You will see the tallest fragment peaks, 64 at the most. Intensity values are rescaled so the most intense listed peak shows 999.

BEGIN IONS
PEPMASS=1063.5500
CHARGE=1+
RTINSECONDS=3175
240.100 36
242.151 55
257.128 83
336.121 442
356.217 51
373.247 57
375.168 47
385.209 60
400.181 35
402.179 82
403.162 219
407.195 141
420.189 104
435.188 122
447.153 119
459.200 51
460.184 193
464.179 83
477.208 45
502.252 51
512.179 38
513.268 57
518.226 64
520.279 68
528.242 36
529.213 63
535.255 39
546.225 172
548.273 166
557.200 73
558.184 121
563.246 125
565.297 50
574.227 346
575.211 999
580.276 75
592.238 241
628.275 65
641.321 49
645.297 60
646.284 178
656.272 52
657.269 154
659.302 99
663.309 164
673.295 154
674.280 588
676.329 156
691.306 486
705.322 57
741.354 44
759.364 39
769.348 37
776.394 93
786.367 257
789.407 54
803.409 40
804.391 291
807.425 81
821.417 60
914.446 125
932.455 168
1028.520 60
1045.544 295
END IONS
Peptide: QQYGDVLQI
P(correct): 99%
Also possible: none
Modified residues: none; Elemental formula: C47H74N12O16; Monoisotopic mass: 1062.5346 Da; Intensity explained: 65%; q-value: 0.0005; Neutral mass: 1062.543 Da
Annotated peaks:
- 242.151: y(2)-H2O
- 257.128: b(2)
- 336.121: internal YGD
- 373.247: y(3)
- 385.209: internal GDVL
- 420.189: b(3)
- 435.188: internal YGDV
- 459.200: b(4)-H2O
- 460.184: b(4)-NH3
- 464.179: internal QYGD
- 477.208: b(4)
- 574.227: b(5)-H2O
- 575.211: b(5)-NH3
- 592.238: b(5)
- 663.309: a(6)
- 673.295: b(6)-H2O
- 674.280: b(6)-NH3
- 691.306: b(6)
- 776.394: a(7)
- 786.367: b(7)-H2O
- 789.407: y(7)-H2O
- 804.391: b(7)
- 807.425: y(7)
- 914.446: b(8)-H2O
- 932.455: b(8)
- 1045.544: p-H2O

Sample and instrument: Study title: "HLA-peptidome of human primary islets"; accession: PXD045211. The sample analysed here came from Homo sapiens. The study asks how interferon-alpha changes the HLA class I peptide repertoire presented by pancreatic beta cells, relevant to type 1 diabetes. This dataset holds the validation arm: HLA-I-bound peptides eluted from untreated primary human islet preparations from two non-diabetic donors, each injected twice. Sample conditions: material: pancreatic islets; clinical group: non-diabetic donor; treatment: none (untreated); extract: HLA class I-bound peptides (W6/32 immunoprecipitation). Protease treatment was omitted before the peptides were measured. These spectra were measured on timsTOF SCP.